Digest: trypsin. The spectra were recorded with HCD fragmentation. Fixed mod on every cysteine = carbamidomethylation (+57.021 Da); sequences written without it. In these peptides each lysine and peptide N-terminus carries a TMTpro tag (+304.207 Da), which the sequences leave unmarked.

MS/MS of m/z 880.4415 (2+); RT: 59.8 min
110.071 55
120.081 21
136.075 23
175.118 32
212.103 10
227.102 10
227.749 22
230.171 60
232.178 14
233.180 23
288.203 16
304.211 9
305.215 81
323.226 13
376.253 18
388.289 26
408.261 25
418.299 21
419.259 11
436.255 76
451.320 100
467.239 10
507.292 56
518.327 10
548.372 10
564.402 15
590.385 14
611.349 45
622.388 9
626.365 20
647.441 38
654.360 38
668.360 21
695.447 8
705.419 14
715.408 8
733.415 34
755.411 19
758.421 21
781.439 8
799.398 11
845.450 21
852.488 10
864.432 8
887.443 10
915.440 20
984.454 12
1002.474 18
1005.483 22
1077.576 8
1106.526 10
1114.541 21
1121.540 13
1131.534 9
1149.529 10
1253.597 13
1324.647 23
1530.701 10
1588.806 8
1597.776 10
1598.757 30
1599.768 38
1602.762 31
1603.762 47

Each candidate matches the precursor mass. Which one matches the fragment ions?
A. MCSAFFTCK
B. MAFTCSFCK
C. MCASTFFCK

B
Count of matched b and y ions: 6 for A, 15 for B and 7 for C.

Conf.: 99%
Peak annotations: 120.081 is imm(F) | 305.215 is tag ion | 408.261 is a1 | 436.255 is b1 | 451.320 is y1 | 507.292 is b2 | 611.349 is y2 | 626.365 is a3 | 654.360 is b3 | 755.411 is b4 | 758.421 is y3 | 845.450 is y4 | 887.443 is a5 | 915.440 is b5 | 984.454 is b6-H2O | 1002.474 is b6 | 1005.483 is y5 | 1106.526 is y6 | 1121.540 is a7 | 1131.534 is b7-H2O | 1149.529 is b7 | 1253.597 is y7 | 1324.647 is y8
Likely also present: AYEMLSDPVK, charge 2, m/z 880.99; its peaks: 647.441 is y3 | 668.360 is b3 | 799.398 is b4 | 1114.541 is b7